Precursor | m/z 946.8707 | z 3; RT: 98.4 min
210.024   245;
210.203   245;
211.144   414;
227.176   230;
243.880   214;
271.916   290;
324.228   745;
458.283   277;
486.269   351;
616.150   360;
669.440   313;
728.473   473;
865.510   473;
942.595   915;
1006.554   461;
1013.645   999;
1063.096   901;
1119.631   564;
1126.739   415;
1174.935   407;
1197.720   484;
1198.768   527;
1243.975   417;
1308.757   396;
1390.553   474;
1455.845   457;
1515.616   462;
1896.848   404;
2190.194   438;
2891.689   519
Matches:
- GGYPILIIAEDIEQEALATLVVNKLR: 90%
Error: +0.0 ppm; Bonds covered: 7 of 25; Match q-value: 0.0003; Neutral mass: 2837.590 Da
Annotation:
y(6): 728.473
y(8): 942.595
y(9): 1013.645
y(10): 1126.739
y(18)(2+): 1006.554
y(19)(2+): 1063.096
y(20)(2+): 1119.631
internal-PIL: 324.228

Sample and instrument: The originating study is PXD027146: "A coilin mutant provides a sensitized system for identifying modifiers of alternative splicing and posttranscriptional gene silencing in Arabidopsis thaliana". The sample was obtained from Arabidopsis thaliana. Conditions of this sample: strain: Col-0; material: seedlings; time: 2 weeks old. Digestion protease: trypsin. Data were collected with HCD fragmentation on Q Exactive.